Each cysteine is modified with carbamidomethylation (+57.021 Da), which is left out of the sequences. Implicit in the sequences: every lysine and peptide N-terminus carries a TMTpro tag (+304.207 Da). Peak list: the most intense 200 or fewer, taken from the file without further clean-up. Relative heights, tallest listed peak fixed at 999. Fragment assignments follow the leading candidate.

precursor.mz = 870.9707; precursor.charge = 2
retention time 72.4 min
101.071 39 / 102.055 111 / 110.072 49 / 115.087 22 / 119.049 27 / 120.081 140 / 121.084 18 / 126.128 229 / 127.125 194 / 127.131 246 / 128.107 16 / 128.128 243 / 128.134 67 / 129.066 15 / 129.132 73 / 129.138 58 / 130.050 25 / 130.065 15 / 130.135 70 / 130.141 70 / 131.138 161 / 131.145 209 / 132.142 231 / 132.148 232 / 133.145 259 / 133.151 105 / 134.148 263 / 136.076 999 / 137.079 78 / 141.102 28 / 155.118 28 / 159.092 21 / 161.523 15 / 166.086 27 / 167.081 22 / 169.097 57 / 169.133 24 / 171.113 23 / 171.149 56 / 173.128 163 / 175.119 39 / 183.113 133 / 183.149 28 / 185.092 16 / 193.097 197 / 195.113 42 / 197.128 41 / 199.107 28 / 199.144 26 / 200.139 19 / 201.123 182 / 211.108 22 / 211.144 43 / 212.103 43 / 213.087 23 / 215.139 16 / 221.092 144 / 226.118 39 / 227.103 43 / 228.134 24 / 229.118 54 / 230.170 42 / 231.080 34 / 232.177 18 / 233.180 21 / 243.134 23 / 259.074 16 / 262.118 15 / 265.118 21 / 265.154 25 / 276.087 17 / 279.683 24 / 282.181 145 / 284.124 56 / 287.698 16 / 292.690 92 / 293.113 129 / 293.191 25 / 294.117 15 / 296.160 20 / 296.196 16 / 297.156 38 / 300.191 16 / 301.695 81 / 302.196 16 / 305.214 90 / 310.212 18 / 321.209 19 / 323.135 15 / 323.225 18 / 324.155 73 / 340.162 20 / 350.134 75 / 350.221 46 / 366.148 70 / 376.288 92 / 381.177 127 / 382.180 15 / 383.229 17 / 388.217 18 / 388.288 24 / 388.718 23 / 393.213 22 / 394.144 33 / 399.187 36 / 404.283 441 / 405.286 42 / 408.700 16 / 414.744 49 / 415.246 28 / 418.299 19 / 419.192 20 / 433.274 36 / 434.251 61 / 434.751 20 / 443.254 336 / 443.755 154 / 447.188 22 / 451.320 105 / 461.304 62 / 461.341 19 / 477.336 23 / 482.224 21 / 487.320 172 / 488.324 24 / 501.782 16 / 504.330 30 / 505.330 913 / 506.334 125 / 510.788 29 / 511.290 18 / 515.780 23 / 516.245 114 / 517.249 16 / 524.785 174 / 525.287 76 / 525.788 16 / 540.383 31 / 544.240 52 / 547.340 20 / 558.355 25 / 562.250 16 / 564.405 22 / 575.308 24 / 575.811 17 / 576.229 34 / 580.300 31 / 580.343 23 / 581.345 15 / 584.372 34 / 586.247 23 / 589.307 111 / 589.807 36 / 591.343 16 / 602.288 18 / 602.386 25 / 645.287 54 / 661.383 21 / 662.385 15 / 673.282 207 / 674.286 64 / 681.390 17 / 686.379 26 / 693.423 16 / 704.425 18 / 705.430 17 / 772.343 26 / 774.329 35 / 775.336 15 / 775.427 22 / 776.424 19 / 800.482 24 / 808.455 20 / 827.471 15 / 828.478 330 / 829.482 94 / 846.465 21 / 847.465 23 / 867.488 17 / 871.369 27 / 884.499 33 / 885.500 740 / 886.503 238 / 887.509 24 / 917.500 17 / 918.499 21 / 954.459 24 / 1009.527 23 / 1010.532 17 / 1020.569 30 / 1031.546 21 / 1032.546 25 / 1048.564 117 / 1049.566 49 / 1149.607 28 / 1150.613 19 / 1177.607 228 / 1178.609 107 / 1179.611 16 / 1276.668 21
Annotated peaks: 166.086 [y1], 265.154 [y2], 404.283 [b1], 505.330 [b2], 602.386 [b3], 828.478 [b5], 885.500 [b6], 1048.564 [b7], 1177.607 [b8], 1276.668 [b9], 487.320 [b2-H2O], 584.372 [b3-H2O], 867.488 [b6-H2O], 376.288 [a1], 477.336 [a2], 800.482 [a5], 1020.569 [a7], 1149.607 [a8], 171.113 [int TP-CO], 171.149 [int VV-CO], 173.128 [int VT-CO], 183.113 [int VT-H2O], 193.097 [int GY-CO], 195.113 [int PP], 199.107 [int TP], 199.144 [int VV], 201.123 [int VT], 211.108 [int EV-H2O], 221.092 [int GY], 227.103 [int PE], 229.118 [int EV], 265.118 [int YE-CO], 282.181 [int VVT-H2O], 284.124 [int PEG], 293.113 [int YE], 296.160 [int TPP], 300.191 [int VVT], 324.155 [int PPE], 350.134 [int EGY], 381.177 [int PPEG], 447.188 [int PEGY], 544.240 [int PPEGY], 576.229 [int PEGYE], 673.282 [int PPEGYE], 102.055 [imm E], 120.081 [imm F], 136.076 [imm Y], 305.214 [intact tag], 126.128 [reporter ion], 127.125 [reporter ion], 127.131 [reporter ion], 128.128 [reporter ion], 128.134 [reporter ion], 129.132 [reporter ion], 129.138 [reporter ion], 130.135 [reporter ion], 130.141 [reporter ion], 131.138 [reporter ion], 131.145 [reporter ion], 132.142 [reporter ion], 132.148 [reporter ion], 133.145 [reporter ion], 133.151 [reporter ion], 134.148 [reporter ion], 121.084 [imm F 13C], 137.079 [imm Y 13C], 294.117 [int YE 13C], 382.180 [int PPEG 13C], 405.286 [b1 13C], 488.324 [b2-H2O 13C], 506.334 [b2 13C], 674.286 [int PPEGYE 13C], 829.482 [b5 13C], 886.503 [b6 13C], 887.509 [b6 13C2], 1049.566 [b7 13C], 1150.613 [a8 13C], 1178.609 [b8 13C], 1179.611 [b8 13C2]
First choice: VTPPEGYEVVTVF (confidence 0.99)
Calculated mass: 1739.9306 Da; Precursor mass error: -2.2 ppm; Protein match: PDZ and LIM domain protein 1 (PDLIM1, O00151); Measured neutral mass: 1739.927 Da; Order taken from the database: P4-E5, V10-T11

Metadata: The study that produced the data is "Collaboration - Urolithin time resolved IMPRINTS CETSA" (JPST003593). Sample species: Homo sapiens. Sample details: strain: HEK293; material: cells; fraction: 8. Proteins were digested with trypsin. The fragmentation method was HCD, and the measurements were made on Q Exactive.